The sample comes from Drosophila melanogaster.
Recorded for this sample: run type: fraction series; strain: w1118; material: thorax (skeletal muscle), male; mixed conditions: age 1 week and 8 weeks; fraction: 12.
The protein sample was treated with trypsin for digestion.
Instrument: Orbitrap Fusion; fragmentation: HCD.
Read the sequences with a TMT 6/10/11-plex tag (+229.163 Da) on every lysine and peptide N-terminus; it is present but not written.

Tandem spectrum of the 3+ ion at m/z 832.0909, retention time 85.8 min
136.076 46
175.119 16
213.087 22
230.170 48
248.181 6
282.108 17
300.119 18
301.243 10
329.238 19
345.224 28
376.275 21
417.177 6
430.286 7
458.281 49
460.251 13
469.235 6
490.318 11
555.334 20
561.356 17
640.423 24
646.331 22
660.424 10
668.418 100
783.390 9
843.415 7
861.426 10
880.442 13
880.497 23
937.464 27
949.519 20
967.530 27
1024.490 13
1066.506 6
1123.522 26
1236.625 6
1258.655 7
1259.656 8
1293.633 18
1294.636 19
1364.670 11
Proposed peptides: {"VEPLPDSYAGLGEGPHWDVAR": "very high"}
Mods: only the fixed ones; Elemental formula: C110[13C]4H169N28[15N]O34; Calculated monoisotopic mass: 2493.2491 Da; Matched intensity: 86%; Bond coverage: 18 of 20; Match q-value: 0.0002; Residues whose order the peaks leave open: P5-D6, V19-A20
Fragment annotation: 136.076 (imm. Y), 175.119 (y1+), 213.087 (int(PD)), 230.170 (intact tag), 282.108 (int(PDS-H2O)), 300.119 (int(PDS)), 301.243 (a1+), 329.238 (b1+), 345.224 (y3+), 430.286 (a2+), 458.281 (b2+), 460.251 (y4+), 469.235 (y8++), 555.334 (b3+), 640.423 (a4+), 646.331 (y5+), 668.418 (b4+), 783.390 (y6+), 880.442 (y7+), 880.497 (b6+), 937.464 (y8+), 949.519 (b7-H2O+), 967.530 (b7+), 1066.506 (y9+), 1123.522 (y10+), 1258.655 (b10+), 1259.656 (b10+ 13C), 1293.633 (y12+), 1294.636 (y12+ 13C), 1364.670 (y13+)